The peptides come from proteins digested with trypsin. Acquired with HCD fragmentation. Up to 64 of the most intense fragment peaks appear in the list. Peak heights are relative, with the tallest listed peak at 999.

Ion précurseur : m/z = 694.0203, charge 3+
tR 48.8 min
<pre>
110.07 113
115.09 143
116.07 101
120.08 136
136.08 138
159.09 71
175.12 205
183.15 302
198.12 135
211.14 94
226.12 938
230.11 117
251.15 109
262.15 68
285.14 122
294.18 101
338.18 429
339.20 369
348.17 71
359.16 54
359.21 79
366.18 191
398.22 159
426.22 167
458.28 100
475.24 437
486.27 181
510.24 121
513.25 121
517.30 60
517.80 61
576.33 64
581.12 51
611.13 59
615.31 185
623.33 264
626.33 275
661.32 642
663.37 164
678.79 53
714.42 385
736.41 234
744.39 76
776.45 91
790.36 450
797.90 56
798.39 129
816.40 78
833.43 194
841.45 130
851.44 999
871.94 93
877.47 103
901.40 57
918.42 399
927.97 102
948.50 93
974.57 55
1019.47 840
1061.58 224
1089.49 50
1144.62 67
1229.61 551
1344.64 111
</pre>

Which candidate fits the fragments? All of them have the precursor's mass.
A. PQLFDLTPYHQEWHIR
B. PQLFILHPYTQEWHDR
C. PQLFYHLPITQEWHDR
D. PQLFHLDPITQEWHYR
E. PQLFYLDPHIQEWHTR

Candidate D. b and y ions with a match: 6 for A, 6 for B, 6 for C, 23 for D and 6 for E.

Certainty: 0.99
Annotation: 110.07 immonium H, 120.08 immonium F, 136.08 immonium Y, 159.09 immonium W, 175.12 y1, 183.15 int. PI-CO, 198.12 a2, 211.14 int. PI, 226.12 b2, 230.11 int. TQ, 251.15 int. HL, 285.14 int. FH, 338.18 y2, 339.20 b3, 359.16 int. TQE, 366.18 int. HLD, 398.22 int. LFH, 426.22 b7^2, 458.28 a4, 475.24 y3, 486.27 b4, 510.24 y7^2, 513.25 int. FHLD, 615.31 y9^2, 623.33 b5, 661.32 y4, 736.41 b6, 790.36 y5, 797.90 y12^2, 833.43 b7-H2O, 851.44 b7, 871.94 b14^2, 901.40 y6-NH3, 918.42 y6, 927.97 y14^2, 948.50 b8, 1019.47 y7, 1061.58 b9, 1144.62 b10-H2O, 1229.61 y9, 1344.64 y10